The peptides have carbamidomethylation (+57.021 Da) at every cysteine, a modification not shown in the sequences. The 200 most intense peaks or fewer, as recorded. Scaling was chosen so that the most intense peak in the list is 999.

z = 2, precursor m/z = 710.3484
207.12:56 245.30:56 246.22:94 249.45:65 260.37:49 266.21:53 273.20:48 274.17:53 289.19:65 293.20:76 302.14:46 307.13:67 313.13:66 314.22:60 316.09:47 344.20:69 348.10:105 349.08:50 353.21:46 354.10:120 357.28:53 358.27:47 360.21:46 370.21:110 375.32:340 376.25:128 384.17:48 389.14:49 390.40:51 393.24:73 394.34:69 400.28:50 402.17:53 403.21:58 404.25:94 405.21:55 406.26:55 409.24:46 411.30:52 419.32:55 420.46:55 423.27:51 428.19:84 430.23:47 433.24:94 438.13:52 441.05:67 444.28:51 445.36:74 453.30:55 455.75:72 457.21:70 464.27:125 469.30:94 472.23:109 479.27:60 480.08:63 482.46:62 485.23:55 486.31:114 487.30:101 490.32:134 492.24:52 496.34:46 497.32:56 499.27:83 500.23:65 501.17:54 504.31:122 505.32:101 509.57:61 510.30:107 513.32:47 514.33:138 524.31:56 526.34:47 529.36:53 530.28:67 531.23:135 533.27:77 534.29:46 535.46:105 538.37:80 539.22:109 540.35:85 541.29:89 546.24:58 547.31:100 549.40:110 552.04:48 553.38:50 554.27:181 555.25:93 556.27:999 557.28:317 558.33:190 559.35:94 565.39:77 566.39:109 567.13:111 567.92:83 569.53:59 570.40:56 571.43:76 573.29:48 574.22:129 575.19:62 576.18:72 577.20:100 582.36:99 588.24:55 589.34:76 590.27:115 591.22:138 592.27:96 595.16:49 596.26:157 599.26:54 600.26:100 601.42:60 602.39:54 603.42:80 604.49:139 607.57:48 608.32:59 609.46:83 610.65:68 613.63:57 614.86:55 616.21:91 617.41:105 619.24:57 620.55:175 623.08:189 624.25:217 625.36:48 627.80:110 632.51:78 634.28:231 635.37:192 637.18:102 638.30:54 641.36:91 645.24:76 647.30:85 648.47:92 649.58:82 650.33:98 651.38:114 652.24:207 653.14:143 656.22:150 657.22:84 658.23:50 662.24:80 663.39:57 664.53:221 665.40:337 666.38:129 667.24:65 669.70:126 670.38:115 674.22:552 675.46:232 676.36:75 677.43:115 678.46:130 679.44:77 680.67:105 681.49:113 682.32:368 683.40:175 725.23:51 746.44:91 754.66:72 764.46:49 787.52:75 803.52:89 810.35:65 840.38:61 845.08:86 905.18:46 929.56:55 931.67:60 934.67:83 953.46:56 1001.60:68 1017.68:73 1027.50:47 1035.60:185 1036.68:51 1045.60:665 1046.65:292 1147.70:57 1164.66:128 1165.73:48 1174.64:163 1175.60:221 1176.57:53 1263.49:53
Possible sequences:
#1 VRETMEALDEAR | 99%
Molecular formula: C57H98N18O22S; Theoretical neutral mass: 1418.6824 Da; Error: -0.1 ppm; Explained intensity: 13%; Cleavages seen: 9 of 11; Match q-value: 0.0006; Neutral mass: 1418.682 Da
Fragment ions:
246.22 → y2
375.32 → y3
469.30 → b4-NH3
486.31 → b4
490.32 → y4
603.42 → y5
617.41 → b5
746.44 → b6
803.52 → y7
1035.60 → y9
1036.68 → y9 iso1
1045.60 → b9
1046.65 → b9 iso1
1164.66 → y10
1165.73 → y10 iso1
1174.64 → b10

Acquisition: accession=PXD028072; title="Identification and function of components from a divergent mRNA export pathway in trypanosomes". In terms of species, the sample is from Trypanosoma cruzi Dm28c. Recorded for this sample: strain: Dm28c; genotype: wild type. The proteins underwent trypsin digestion. Recorded on LTQ Orbitrap XL ETD. Fragments were measured at unit resolution, so match them within 0.5 m/z.